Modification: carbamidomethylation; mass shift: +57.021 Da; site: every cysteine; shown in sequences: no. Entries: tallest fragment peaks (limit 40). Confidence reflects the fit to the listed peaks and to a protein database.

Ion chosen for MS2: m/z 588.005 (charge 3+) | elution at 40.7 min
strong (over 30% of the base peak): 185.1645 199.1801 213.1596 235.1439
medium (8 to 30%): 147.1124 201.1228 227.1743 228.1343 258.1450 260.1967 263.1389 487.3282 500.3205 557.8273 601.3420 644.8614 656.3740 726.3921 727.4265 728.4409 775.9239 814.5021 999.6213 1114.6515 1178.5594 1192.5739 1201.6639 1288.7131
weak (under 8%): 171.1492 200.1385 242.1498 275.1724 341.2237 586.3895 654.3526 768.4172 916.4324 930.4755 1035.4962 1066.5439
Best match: IVVYSSNGKDIVNIIK
How sure: 0.90
Modifications: none
Formula: C80H136N20O24
Monoisotopic mass: 1761.0036 Da
Cleavages seen: 7 of 15
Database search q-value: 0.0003
Protein: U3 small nucleolar RNA-associated protein 9 (UTP9, P38882)
Protein's organism: Saccharomyces cerevisiae
Residues whose order the peaks leave open: I1-V2, V3-N7, G8-K9, D10-I11, N13-I14
Peaks accounted for:
y1: 147.1124
a2: 185.1645
b2: 213.1596
y2: 260.1967
y4: 487.3282
y9^2: 500.3205
y5: 586.3895
y7: 814.5021
y9: 999.6213

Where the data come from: Sample source (organism): Saccharomyces cerevisiae. RNase I-digested lysates; anti-FLAG immunopurification of ribosomes; sucrose cushion pelleting; short SDS-PAGE, in-gel trypsin digestion; nanoLC C18 reversed-phase, 60 min gradient; data-dependent HCD MS/MS on Orbitrap Fusion Lumos or Q Exactive. Experimental condition: method: Orbitrap Fusion Lumos, C-terminal FLAG tag dataset. The proteins had been digested by trypsin.